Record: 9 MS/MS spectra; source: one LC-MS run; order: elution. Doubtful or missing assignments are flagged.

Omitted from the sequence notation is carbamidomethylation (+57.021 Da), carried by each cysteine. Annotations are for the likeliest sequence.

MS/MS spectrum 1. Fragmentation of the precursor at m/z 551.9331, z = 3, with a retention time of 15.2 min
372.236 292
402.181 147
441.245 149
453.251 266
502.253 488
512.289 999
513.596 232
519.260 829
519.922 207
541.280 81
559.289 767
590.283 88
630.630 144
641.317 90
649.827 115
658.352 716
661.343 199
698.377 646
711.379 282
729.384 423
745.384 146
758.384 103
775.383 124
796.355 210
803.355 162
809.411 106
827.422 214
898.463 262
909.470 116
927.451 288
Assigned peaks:
ion	m/z
y7+	796.355
b6+	559.289
b7+ +V	658.352
b8+ +A	729.384
y4-H3PO4+	441.245
y5-H3PO4+	512.289
y7-H3PO4+	698.377
y8-H3PO4+	827.422
y9-H3PO4+	898.463
b6-H2O+	541.280
b7-NH3+	641.317
b8-H2O+	711.379
b10-H2O+	927.451
Leading candidate: KNGSTAVAESVAS[+79.9663]PQK
How sure: very likely, 90%
Elemental formula: C65H113N20O28P
Matched intensity: 58%

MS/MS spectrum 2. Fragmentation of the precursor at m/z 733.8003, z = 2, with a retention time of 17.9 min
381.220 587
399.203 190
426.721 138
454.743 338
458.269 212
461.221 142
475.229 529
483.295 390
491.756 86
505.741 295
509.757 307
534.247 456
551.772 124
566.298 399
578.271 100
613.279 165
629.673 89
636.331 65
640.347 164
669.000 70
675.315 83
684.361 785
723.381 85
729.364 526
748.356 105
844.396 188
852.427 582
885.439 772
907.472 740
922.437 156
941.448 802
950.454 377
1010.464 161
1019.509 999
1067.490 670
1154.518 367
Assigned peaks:
ion	m/z
y3+ +PHK	381.220
y5+ +GQ	566.298
y6+ +Y	729.364
y7+ +D	844.396
y8+ +P	941.448
y9-H3PO4+	1010.464
y9-H3PO4++	505.741
y10-H3PO4+	1067.490
y10-H3PO4++	534.247
y11-H3PO4+	1154.518
y12-H3PO4++	613.279
Leading candidate: [+42.0106]-TASGS[+79.9663]PDYGQPHK
How sure: near certain, 99%
Elemental formula: C59H88N17O25P
Matched intensity: 38%

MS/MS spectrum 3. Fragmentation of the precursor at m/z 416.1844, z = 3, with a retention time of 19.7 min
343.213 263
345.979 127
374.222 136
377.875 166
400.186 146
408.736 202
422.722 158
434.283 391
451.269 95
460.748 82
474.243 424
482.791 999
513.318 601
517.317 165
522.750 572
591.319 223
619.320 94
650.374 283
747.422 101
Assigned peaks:
ion	m/z
y3+ +PAR	343.213
y5+ +GL	513.318
y6+ +H	650.374
y7+ +P	747.422
y7++	374.222
y8-H3PO4++	408.736
y9-H3PO4++	474.243
Leading candidate: SNMS[+79.9663]PHGLPAR
How sure: very likely, 95%
Elemental formula: C48H80N17O18PS
Matched intensity: 38%

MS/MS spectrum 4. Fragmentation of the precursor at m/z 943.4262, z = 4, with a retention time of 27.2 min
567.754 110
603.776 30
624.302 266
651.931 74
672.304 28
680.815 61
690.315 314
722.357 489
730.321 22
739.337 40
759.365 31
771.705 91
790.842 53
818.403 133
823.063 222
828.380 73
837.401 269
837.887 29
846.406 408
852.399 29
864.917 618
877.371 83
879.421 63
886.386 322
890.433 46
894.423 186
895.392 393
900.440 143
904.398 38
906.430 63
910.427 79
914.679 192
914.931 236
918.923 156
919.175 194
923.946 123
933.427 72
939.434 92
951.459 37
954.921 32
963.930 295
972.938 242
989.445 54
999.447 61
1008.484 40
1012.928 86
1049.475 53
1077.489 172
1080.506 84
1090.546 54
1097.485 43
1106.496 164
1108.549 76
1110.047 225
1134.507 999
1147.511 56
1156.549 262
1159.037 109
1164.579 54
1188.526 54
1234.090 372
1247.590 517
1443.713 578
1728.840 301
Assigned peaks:
ion	m/z
y6+	690.315
y7+ +K	818.403
y8+ +D	933.427
y10+ +GS	1077.489
y11+ +G	1134.507
y11++	567.754
y12+ +I	1247.590
y12++	624.302
y14+ +PV	1443.713
y14++	722.357
y17+ +PST	1728.840
y17++	864.917
y18++ +A	900.440
y23++	1108.549
y24+++ +P	771.705
y26++ +PG	1234.090
y26+++	823.063
b9+	1080.506
y6-H2O+	672.304
b11-H3PO4++	603.776
b13-H3PO4++	680.815
b20-H3PO4++	972.938
b20-H2O++	1012.928
precursor-H3PO4++++	918.923
precursor-H3PO4++++ M+1	919.175
Leading candidate: KTSIKS[+79.9663]HMSGS[+79.9663]PGPGGSNTAPSTPVIGGSDKPGMEEK
How sure: long shot, 20%
Also possible: KTS[+79.9663]IKSHMSGS[+79.9663]PGPGGSNTAPSTPVIGGSDKPGMEEK (long shot, 20%); KTSIKSHMS[+79.9663]GS[+79.9663]PGPGGSNTAPSTPVIGGSDKPGMEEK (long shot, 20%); KT[+79.9663]SIKSHMSGS[+79.9663]PGPGGSNTAPSTPVIGGSDKPGMEEK (long shot, 10%)
The peaks do not settle the modification site.

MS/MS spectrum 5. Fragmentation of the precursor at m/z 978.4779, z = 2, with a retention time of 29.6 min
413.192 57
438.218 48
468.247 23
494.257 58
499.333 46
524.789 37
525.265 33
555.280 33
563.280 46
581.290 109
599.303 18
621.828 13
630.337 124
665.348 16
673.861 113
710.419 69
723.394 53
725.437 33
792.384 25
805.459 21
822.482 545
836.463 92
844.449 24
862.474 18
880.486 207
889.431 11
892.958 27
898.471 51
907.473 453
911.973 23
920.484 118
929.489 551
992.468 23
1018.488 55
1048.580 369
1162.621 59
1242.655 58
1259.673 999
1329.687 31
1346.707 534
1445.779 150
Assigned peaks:
ion	m/z
y4+	499.333
y6+ +PE	725.437
y7+ +P	822.482
y9+ +PE	1048.580
y9++	524.789
y10+ +N	1162.621
y11+ +P	1259.673
y11++	630.337
y12+ +S	1346.707
y12++	673.861
y13+ +V	1445.779
y13++	723.394
y15++ +LE	844.449
y7-NH3+	805.459
y11-NH3+	1242.655
y11-NH3++	621.828
y12-NH3+	1329.687
y12-NH3++	665.348
b6-H3PO4+	599.303
precursor-H3PO4++	929.489
Leading candidate: TS[+79.9663]LEVSPNPEPPEKPVR
How sure: toss-up, 55%
Also possible: T[+79.9663]SLEVSPNPEPPEKPVR (toss-up, 40%)
The peaks do not settle the modification site.

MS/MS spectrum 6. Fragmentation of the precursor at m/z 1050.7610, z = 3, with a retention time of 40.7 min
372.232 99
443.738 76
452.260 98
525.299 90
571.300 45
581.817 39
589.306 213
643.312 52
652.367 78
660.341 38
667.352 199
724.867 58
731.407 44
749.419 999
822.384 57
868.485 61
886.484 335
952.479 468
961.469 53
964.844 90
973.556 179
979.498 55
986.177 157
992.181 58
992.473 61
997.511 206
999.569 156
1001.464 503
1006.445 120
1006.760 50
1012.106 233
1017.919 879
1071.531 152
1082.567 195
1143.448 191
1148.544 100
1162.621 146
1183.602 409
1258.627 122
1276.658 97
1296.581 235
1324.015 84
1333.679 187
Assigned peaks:
ion	m/z
y6+	652.367
y7+ +P	749.419
y8+ +H	886.484
y8++	443.738
y9+ +L	999.569
y10+ +Y	1162.621
y10++	581.817
y11+ +N	1276.658
y12+ +G	1333.679
y12++	667.352
y13++ +D	724.867
y7-H2O+	731.407
y8-H2O+	868.485
y18-NH3++	1017.919
b7-H3PO4+	643.312
Leading candidate: KSGVS[+79.9663]SDNEDDDDEEDGNYLHPSLFASK
How sure: long shot, 35%
Also possible: KSGVSS[+79.9663]DNEDDDDEEDGNYLHPSLFASK (long shot, 35%); KS[+79.9663]GVSSDNEDDDDEEDGNYLHPSLFASK (long shot, 20%)
The peaks do not settle the modification site.

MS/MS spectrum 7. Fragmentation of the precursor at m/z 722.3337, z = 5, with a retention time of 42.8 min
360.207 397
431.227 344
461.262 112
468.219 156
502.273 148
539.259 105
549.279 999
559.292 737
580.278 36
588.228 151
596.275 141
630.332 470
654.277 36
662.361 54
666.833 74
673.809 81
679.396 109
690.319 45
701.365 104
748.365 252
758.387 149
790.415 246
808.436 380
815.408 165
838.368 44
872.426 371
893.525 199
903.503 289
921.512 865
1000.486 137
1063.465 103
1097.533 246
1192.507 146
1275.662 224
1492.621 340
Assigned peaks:
ion	m/z
y6+	502.273
y7+ +G	559.292
y8+ +A	630.332
y9+ +A	701.365
y10+ +G	758.387
y11+ +G	815.408
y12+ +G	872.426
y14+ +GA	1000.486
y15+ +P	1097.533
y15++	549.279
b7+	808.436
b8+ +L	921.512
b8++	461.262
b12+	1275.662
y19-H2O++	690.319
b6-H2O+	662.361
b7-H2O+	790.415
b8-H2O+	903.503
Leading candidate: ESPRPLQLPGAEGPAIS[+79.9663]DGEEGGGEPGAGGGAAGAAGAGR
How sure: very likely, 90%
Elemental formula: C145H232N47O59P
Matched intensity: 68%

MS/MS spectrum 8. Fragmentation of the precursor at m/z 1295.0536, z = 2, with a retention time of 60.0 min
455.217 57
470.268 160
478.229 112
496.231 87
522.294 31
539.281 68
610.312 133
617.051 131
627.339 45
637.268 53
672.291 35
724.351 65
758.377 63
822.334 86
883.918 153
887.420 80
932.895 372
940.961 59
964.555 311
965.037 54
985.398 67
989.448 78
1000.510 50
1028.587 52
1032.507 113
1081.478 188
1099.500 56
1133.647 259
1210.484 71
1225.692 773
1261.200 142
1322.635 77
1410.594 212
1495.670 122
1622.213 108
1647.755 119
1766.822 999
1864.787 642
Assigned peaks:
ion	m/z
y4+	470.268
y5+ +S[+79.9663]	637.268
y7+ +NA	822.334
y8+ +Y	985.398
b6+	627.339
y5-H3PO4+	539.281
y6-H3PO4+	610.312
y7-H3PO4+	724.351
y8-H3PO4+	887.420
y9-H3PO4+	1000.510
y9-NH3+	1081.478
y12-H3PO4+	1410.594
y16-H3PO4++	932.895
y17-H3PO4++	989.448
b5-H2O+	496.231
b16-NH3+	1864.787
internal-PIED	455.217
Leading candidate: LSEPSLPIEDS[+79.9663]QDLYNAS[+79.9663]PEPK
How sure: very likely, 90%
Elemental formula: C106H167N25O46P2
Matched intensity: 39%

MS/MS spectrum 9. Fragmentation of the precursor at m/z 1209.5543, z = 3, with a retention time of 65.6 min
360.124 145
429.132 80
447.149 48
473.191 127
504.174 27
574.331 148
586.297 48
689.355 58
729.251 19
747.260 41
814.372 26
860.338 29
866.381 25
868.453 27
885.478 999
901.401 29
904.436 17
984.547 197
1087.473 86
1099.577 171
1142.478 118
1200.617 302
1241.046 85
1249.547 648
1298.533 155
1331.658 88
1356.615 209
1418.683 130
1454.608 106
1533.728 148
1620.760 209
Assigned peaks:
ion	m/z
y6+	574.331
y7+ +D	689.355
y9+ +PV	885.478
y10+ +V	984.547
y11+ +D	1099.577
y12+ +T	1200.617
b4+	447.149
b5+ +G	504.174
b7+ +QD	747.260
b8+ +I	860.338
b10+ +NL	1087.473
b15++	814.372
y9-NH3+	868.453
b7-H2O+	729.251
Leading candidate: [+42.0106]-MDSAGQDINLNSPNKGLLS[+79.9663]DSM[+15.9949]TDVPVDTGVAAR
How sure: long shot, 35%
Also possible: [+42.0106]-MDSAGQDINLNS[+79.9663]PNKGLLSDSM[+15.9949]TDVPVDTGVAAR (long shot, 30%); [+42.0106]-MDSAGQDINLNSPNKGLLSDS[+79.9663]M[+15.9949]TDVPVDTGVAAR (long shot, 25%)
The peaks do not settle the modification site.

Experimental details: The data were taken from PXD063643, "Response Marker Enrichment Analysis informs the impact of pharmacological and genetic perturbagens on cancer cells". Derived from Homo sapiens. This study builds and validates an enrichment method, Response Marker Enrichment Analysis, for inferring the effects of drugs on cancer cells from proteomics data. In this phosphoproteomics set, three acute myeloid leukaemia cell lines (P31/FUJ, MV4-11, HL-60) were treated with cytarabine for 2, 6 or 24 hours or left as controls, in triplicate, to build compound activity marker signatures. Experimental condition: strain: P31/FUJ; material: acute myeloid leukaemia cell line cells; health: acute myeloid leukaemia; treatment: cytarabine; dose: 2 µM; time: 24 h; extract: phosphopeptide enrichment (TiO2). Digestion: trypsin. Acquisition was done on Q Exactive.